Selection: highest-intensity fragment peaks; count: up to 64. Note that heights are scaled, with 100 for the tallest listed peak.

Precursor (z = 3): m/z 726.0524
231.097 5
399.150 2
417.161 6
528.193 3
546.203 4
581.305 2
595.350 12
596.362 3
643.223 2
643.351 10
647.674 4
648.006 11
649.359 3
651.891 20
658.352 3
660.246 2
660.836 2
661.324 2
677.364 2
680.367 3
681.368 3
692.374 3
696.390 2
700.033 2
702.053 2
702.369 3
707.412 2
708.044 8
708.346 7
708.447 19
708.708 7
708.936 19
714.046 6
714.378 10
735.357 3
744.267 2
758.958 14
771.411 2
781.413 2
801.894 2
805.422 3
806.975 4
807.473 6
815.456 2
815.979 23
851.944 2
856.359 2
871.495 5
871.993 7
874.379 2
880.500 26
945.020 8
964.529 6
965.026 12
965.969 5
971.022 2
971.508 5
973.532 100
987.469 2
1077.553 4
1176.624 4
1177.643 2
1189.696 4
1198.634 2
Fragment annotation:
- y4, 581.305
- y5, 680.367
- y6, 781.413
- y10, 1189.696
- y10^2, 595.350
- y11^2, 651.891
- y13^2, 758.958
- y14^2, 815.979
- y15^2, 880.500
- y16^2, 945.020
- y17^2, 973.532
- y17^3, 649.359
- y18^3, 692.374
- b2, 231.097
- b4, 417.161
- b5, 546.203
- b6, 660.246
- b8, 874.379
- b9, 987.469
- y14-H2O^2, 806.975
- y14-NH3^2, 807.473
- y15-H2O^2, 871.495
- y15-NH3^2, 871.993
- y17-H2O^2, 964.529
- y17-NH3^2, 965.026
- b4-H2O, 399.150
- b5-H2O, 528.193
- b6-NH3, 643.223
- b7-NH3, 744.267
- b8-H2O, 856.359
Leading candidate: TQ[Deamidated]GQ[Deamidated]ENTIIPVVITVYKDR, 0.95
PTMs: deamidation on Q2 and deamidation on Q4
Elemental formula: C96H158N24O33
Calculated monoisotopic mass: 2175.1423 Da
Intensity explained: 64%
Observed mass: 2175.135 Da
Order not shown by the fragments: T7-I8, P10-I13, Y16-R19

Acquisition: Protein digestion was performed with trypsin. Measured on LTQ Orbitrap Velos (CID).